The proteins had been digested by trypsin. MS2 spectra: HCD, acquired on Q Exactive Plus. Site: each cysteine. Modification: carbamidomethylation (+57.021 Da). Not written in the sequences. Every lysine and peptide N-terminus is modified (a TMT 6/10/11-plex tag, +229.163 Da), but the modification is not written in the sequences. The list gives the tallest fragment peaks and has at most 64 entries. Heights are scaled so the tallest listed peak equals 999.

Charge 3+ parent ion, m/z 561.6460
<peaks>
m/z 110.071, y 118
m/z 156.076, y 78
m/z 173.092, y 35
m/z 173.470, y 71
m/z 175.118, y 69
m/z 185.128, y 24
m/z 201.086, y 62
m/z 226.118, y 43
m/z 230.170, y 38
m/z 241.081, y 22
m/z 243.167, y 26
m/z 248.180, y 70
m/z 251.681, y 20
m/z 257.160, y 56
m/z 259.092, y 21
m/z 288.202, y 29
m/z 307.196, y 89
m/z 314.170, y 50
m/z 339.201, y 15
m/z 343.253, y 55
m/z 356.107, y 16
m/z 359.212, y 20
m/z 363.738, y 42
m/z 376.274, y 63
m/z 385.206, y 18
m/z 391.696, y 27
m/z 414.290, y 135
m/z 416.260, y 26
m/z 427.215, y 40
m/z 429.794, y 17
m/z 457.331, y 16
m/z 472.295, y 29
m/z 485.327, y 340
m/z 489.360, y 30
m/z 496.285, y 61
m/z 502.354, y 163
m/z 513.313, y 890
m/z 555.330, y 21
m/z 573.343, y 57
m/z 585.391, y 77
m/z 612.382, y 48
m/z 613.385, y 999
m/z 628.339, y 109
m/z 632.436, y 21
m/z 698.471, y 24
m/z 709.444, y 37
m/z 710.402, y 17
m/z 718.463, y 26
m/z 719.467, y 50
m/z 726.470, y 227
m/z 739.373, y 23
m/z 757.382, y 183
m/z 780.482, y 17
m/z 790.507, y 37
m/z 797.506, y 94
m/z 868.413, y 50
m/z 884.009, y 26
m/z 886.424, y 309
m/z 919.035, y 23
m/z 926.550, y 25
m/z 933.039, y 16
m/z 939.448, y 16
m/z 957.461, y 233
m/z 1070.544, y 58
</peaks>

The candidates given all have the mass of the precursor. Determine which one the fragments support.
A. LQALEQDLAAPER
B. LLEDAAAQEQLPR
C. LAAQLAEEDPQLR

C: LAAQLAEEDPQLR. Matched b and y ions per candidate: 2 for A, 5 for B and 17 for C.

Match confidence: secure
Peaks accounted for: 173.09 internal AE-CO; 175.12 y1; 185.13 internal LA; 201.09 internal AE; 226.12 internal PQ; 230.17 whole tag; 241.08 internal EE-H2O; 257.16 y4(2+); 259.09 internal EE; 288.20 y2; 314.17 internal LAE; 339.20 internal PQL; 343.25 b1; 414.29 b2; 416.26 y3; 457.33 a3; 485.33 b3; 496.29 y4-NH3; 513.31 y4; 585.39 a4; 613.39 b4; 628.34 y5; 698.47 a5; 709.44 b5-NH3; 726.47 b5; 739.37 y6-H2O; 757.38 y6; 780.48 b6-NH3; 797.51 b6; 868.41 y7-H2O; 886.42 y7; 926.55 b7; 939.45 y8-H2O; 957.46 y8; 1070.54 y9